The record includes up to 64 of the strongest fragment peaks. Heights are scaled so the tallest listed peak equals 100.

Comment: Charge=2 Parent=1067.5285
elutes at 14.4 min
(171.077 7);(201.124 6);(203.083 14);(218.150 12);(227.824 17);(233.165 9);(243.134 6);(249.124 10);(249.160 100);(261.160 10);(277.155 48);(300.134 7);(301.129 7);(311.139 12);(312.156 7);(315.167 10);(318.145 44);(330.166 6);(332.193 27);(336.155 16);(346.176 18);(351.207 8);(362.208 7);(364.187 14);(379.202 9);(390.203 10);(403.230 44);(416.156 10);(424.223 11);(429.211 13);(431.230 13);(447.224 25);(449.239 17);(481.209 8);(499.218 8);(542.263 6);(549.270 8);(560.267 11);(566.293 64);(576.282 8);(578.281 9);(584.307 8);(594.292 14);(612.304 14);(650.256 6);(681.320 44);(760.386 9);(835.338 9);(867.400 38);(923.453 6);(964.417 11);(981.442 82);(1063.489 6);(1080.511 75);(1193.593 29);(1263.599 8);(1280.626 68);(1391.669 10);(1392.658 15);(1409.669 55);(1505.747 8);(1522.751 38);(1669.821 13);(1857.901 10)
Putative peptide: YISTFLESLVNWDYANAK [high, 99%]
PTMs: none
Elemental formula: C100H144N22O30
Theoretical neutral mass: 2133.0419 Da
Precursor error: +0.3 ppm
Backbone bonds with an ion: 15 of 17
Fragment assignments: 218.150 y_2 +AK, 332.193 y_3 +N, 403.230 y_4 +A, 566.293 y_5 +Y, 681.320 y_6 +D, 867.400 y_7 +W, 981.442 y_8 +N, 1080.511 y_9 +V, 1193.593 y_10 +L, 1280.626 y_11 +S, 1409.669 y_12 +E, 1522.751 y_13 +L, 1669.821 y_14 +F, 1857.901 y_16 +ST, 277.155 b_2 +YI, 364.187 b_3 +S, 612.304 b_5 +TF, 201.124 y_2-NH3, 315.167 y_3-NH3, 549.270 y_5-NH3, 964.417 y_8-NH3, 1063.489 y_9-NH3, 1263.599 y_11-NH3, 1391.669 y_12-H2O, 346.176 b_3-H2O, 447.224 b_4-H2O, 594.292 b_5-H2O, 923.453 b_8-H2O, 249.160 a_2, 584.307 a_5, 233.165 int. FL-CO, 243.134 int. LE, 249.124 int. TF, 261.160 int. FL, 301.129 int. NW, 312.156 int. LES-H2O, 318.145 int. STF-H2O, 330.166 int. LES, 336.155 int. STF, 362.208 int. TFL, 390.203 int. FLE, 416.156 int. NWD, 449.239 int. ISTF

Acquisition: The sample was digested using trypsin. Instrument used: Orbitrap Exploris 240.